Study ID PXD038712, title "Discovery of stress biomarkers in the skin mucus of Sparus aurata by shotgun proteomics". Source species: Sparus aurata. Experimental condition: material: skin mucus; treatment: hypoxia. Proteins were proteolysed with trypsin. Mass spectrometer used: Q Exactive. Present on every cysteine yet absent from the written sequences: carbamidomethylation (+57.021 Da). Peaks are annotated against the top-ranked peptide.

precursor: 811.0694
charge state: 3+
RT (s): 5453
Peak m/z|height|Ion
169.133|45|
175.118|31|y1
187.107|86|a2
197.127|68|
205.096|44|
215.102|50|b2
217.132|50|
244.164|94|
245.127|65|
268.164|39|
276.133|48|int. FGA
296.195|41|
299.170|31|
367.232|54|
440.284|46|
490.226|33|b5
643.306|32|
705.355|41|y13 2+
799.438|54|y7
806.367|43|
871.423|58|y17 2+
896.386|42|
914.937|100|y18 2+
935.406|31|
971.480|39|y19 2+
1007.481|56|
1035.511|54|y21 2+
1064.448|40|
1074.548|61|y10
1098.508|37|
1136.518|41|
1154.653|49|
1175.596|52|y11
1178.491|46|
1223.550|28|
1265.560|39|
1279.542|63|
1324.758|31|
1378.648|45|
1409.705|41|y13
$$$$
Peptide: DVFGAISGTSSPHTSSTPNINSVR
Chance of being right: 90%
Modified residues: none
Monoisotopic mass: 2430.1775 Da
Precursor mass error: +3.6 ppm
Share of listed intensity explained: 38%
From protein: Dedicator of cytokinesis 9 (DOCK9, A0A671W2J5)
Residues: 1222-1245
Protein's organism: Sparus aurata
Precursor neutral mass: 2430.186 Da